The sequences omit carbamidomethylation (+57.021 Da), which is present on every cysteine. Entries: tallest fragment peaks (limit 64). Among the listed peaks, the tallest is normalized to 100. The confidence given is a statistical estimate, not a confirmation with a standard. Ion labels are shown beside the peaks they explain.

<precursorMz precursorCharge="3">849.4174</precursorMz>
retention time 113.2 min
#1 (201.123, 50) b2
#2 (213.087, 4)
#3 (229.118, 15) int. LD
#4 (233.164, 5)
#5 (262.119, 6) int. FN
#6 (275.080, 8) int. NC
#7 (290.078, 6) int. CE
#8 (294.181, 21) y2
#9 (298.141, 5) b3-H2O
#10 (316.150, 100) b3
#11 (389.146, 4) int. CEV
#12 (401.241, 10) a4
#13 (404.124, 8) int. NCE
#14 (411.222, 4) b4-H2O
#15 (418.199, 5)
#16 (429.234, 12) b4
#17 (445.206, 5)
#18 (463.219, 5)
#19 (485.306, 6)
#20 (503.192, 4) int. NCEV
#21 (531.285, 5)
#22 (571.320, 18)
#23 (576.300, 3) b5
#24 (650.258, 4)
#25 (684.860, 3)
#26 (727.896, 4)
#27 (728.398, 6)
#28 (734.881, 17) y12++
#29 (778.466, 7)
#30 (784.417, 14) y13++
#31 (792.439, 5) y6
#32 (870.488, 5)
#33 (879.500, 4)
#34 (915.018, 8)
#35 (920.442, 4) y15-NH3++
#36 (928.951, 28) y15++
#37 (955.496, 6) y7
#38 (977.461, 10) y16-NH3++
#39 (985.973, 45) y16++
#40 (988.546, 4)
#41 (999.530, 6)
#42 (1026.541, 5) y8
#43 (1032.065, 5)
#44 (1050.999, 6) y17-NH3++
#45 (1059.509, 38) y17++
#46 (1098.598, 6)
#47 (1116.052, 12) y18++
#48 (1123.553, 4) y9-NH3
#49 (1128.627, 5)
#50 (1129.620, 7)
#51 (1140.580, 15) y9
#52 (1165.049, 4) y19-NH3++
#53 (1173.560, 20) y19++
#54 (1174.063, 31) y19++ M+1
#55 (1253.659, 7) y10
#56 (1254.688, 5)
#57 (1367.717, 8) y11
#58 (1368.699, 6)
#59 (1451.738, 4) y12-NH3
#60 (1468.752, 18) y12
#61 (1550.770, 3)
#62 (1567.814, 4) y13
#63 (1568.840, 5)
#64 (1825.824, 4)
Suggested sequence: SLDLFNCEVTNLNAYRENVFK - secure
Molecular formula: C112H172N30O36S; Precursor mass error: +1.3 ppm; Explained intensity: 79%; Backbone bonds with an ion: 14 of 20; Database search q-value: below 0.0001; Taxon: Mus musculus; Order not fixed by the main ion series: S1-L2, C7-E8, R16-V19, F20-K21

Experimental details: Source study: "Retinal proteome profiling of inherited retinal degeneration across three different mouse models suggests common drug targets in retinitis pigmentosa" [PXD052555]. The specimen is from Mus musculus. Frozen retinas ground in liquid nitrogen, lysed in SDC buffer, reduced with TCEP, alkylated with chloroacetamide, digested with Lys-C and trypsin, desalted on C18; label-free DDA LC-MS/MS on Q Exactive, MaxQuant/MaxLFQ quantification. Sample conditions: material: retina; genotype: wild type; health: healthy; time: postnatal day 38; setting: dark rearing to postnatal day 28, then cyclic light rearing for 9 days; sex: female. Cleaved with trypsin. Instrument = Q Exactive; fragmentation = HCD.